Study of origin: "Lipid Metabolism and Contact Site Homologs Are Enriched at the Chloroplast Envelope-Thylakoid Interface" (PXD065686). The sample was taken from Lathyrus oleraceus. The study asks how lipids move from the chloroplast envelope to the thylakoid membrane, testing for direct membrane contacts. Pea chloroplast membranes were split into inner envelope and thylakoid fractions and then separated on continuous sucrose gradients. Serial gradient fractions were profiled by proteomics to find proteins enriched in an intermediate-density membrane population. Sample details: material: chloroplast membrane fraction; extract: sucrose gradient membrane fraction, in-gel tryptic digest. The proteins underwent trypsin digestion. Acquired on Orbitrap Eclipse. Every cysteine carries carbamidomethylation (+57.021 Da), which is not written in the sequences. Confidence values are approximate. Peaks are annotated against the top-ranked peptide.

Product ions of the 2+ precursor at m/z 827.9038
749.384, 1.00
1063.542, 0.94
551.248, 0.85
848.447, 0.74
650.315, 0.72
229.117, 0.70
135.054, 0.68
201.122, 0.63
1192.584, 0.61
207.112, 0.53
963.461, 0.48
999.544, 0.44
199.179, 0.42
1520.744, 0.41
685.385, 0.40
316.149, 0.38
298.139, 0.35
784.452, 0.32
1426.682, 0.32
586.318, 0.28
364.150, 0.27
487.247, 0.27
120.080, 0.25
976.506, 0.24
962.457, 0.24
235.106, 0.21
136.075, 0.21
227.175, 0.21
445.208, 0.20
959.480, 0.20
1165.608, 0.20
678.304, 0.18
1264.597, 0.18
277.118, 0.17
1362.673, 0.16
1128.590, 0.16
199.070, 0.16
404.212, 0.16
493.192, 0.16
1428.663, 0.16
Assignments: y3 +QEK 404.212; y4 +M[Oxidation] 551.248; y5 +V 650.315; y6 +V 749.384; y7 +V 848.447; y8 +Q 976.506; y9 +S 1063.542; y10 +E 1192.584; y12 +SF 1426.682; b2 +VE 229.117; b3 +S 316.149; y4-CH4SO 487.247; y5-CH4SO 586.318; y6-CH4SO 685.385; y7-CH4SO 784.452; y8-NH3 959.480; y9-CH4SO 999.544; y10-CH4SO 1128.590; b3-H2O 298.139; b4-H2O 445.208; a2 201.122; SF-CO internal 207.112; SF internal 235.106; FE internal 277.118; ESF internal 364.150; ESFE internal 493.192; imm. F 120.080
Proposed sequence: VESFESQVVVM[Oxidation]QEK (prob. 99%)
PTMs: oxidation on M11; Elemental formula: C71H115N17O26S; Calculated monoisotopic mass: 1653.7920 Da; Mass error: +0.6 ppm; Matched intensity: 76%; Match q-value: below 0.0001; Species: Pisum sativum; Residues whose order the peaks leave open: V1-E2, Q12-K14